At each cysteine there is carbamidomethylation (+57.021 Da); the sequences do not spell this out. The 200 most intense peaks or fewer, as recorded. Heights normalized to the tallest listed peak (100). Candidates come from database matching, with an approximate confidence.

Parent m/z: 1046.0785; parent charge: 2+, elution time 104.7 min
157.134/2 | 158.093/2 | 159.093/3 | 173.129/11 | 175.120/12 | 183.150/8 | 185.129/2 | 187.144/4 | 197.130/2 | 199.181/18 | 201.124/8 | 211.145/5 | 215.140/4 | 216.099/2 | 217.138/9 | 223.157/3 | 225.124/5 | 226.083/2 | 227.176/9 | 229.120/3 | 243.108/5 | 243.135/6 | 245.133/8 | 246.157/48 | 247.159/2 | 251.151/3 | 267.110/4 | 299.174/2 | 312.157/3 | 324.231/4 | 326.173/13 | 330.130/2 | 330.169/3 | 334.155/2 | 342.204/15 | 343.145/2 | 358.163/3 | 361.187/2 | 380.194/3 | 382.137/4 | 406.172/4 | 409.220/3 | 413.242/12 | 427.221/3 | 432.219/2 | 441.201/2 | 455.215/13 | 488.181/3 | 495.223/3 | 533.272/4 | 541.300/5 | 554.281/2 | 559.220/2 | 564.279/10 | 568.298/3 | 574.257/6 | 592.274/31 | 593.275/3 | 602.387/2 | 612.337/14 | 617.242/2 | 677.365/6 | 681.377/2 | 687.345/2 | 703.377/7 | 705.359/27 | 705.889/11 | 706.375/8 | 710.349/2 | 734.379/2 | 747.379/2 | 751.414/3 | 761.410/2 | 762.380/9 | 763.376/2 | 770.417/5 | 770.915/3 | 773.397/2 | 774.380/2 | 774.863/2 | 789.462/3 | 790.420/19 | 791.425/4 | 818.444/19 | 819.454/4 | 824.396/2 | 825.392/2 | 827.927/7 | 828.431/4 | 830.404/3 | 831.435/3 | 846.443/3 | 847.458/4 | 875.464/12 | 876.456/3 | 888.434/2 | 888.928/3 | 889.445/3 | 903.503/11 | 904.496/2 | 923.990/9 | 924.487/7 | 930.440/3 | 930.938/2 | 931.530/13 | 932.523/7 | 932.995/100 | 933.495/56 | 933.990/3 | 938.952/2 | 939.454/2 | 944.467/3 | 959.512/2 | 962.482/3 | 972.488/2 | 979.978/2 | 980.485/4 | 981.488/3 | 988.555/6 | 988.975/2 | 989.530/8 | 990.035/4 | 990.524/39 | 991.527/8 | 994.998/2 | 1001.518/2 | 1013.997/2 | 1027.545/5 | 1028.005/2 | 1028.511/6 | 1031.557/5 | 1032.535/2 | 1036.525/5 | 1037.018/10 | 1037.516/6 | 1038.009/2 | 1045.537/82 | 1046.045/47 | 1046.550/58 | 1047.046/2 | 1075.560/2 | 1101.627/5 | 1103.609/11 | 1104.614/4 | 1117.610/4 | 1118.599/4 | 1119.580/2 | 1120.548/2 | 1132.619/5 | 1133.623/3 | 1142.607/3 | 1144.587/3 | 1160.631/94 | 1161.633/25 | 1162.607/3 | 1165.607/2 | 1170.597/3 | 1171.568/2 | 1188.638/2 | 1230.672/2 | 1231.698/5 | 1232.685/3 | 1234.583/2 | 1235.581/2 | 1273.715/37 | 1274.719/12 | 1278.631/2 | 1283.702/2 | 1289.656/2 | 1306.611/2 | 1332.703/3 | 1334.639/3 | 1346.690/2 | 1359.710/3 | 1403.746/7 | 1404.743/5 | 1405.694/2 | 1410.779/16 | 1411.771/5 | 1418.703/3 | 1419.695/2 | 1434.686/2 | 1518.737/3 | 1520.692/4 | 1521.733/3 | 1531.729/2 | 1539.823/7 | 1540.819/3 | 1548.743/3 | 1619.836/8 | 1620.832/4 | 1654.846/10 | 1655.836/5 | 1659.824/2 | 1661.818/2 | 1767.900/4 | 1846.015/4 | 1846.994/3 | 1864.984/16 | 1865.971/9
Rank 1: IIPIDEHIGISISGLTADAR
Assignment confidence: 99%
Modified residues: none | Formula: C92H155N25O30 | Error: +2.5 ppm | Matched intensity: 56% | Neutral mass: 2090.142 Da | Residues the ladder does not order: I12-S13, G14-L15
Annotation: 933.00 [y_18^2]; 1160.63 [y_12]; 933.50 [y_18^2 iso1]; 246.16 [y_2]; 990.52 [y_10]; 1273.72 [y_13]; 592.27 [int. PIDEH]; 705.36 [int. PIDEHI]; 1161.63 [y_12 iso1]; 818.44 [b_7]; 199.18 [a_2]; 1864.98 [y_18]; 1410.78 [y_14]; 455.22 [int. PIDE]; 931.53 [b_8]; 326.17 [int. PID]; 875.46 [y_17-18^2]; 1274.72 [y_13 iso1]; 175.12 [y_1]; 1103.61 [y_11]; 173.13 [int. IS-28]; 705.89 [y_14^2]; 903.50 [y_9]; 1654.85 [y_16]; 923.99 [y_18-18^2]; 227.18 [b_2]; 183.15 [int. IP-28]; 201.12 [int. IS]; 991.53 [y_10 iso1]; 989.53 [y_19^2]; 1539.82 [y_15]; 703.38 [y_7]; 827.93 [y_16^2]; 924.49 [y_18-18^2 iso1]; 988.56 [b_9]; 770.42 [y_15^2]; 211.15 [int. IP]; 1411.77 [y_14 iso1]; 1101.63 [b_10]; 1655.84 [y_16 iso1]; 267.11 [int. EH]; 819.45 [b_7 iso1]; 828.43 [y_16^2 iso1]; 1846.02 [b_18]; 187.14 [int. LT-28]; 382.14 [int. DEH]; 215.14 [int. LT]; 324.23 [b_3]; 533.27 [y_5]; 1104.61 [y_11 iso1]; 990.04 [y_19^2 iso1]; 223.16 [int. HI-28]; 1540.82 [y_15 iso1]; 593.28 [int. PIDEH iso1]; 933.99 [y_18^2 iso2]; 1846.99 [y_18-18]; 495.22 [int. IDEH]; 770.92 [y_15^2 iso1]; 358.16 [int. IDE]; 251.15 [int. HI]; 380.19 [int. EHI]; 229.12 [int. ID]; 247.16 [y_2 iso1]; 761.41 [y_15-18^2]; 681.38 [b_6]; 432.22 [y_4]; 361.19 [y_3]; 197.13 [int. LT-18]; 158.09 [y_1-17]
Likely interfering peptide: MLVDDIGDVTVTNDGATILK/2 at m/z 1045.54, with 245.13 [b_2]; 574.26 [b_5]; 602.39 [y_6]; 687.35 [b_6]; 1132.62 [y_11]; 1231.70 [y_12]; 1403.75 [y_14]

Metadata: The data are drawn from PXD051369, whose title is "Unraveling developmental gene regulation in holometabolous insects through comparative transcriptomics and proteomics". Sampled organism(s): Bombyx mori. Sample details: material: whole animal; time: pupa, day 3 post-pupation; stage: pupa. Proteins were cut into peptides with trypsin. The measurements used Orbitrap Exploris 480 as the mass spectrometer and HCD for fragmentation.